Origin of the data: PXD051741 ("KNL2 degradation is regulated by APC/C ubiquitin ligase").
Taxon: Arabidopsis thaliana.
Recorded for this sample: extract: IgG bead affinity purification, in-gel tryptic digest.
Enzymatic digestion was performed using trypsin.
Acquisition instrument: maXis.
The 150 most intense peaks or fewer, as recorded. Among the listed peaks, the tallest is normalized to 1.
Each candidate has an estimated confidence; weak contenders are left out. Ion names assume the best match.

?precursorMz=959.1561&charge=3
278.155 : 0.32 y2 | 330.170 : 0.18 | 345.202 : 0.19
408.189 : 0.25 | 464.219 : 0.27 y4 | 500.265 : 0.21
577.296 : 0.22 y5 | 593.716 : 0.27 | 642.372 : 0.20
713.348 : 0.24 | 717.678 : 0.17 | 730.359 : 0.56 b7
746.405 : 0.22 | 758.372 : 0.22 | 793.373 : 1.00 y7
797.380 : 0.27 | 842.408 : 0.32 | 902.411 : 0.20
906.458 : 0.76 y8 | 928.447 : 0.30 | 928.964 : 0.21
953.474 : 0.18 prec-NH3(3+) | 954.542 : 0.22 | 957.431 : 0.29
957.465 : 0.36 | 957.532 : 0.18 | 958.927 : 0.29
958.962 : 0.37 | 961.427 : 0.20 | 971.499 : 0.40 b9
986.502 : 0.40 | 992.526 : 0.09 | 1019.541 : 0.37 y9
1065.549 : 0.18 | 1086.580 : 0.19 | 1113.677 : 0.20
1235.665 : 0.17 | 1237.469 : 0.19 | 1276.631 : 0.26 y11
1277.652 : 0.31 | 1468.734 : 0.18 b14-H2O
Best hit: VSEISDVIQQGQTTIQELISELGEMK - 90%
Modifications: none
Formula: C122H207N31O46S
Theoretical neutral mass: 2874.4532 Da
Mass error: -2.3 ppm
Intensity explained: 39%
Bonds covered: 9 of 25
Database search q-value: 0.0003
Precursor neutral mass: 2874.446 Da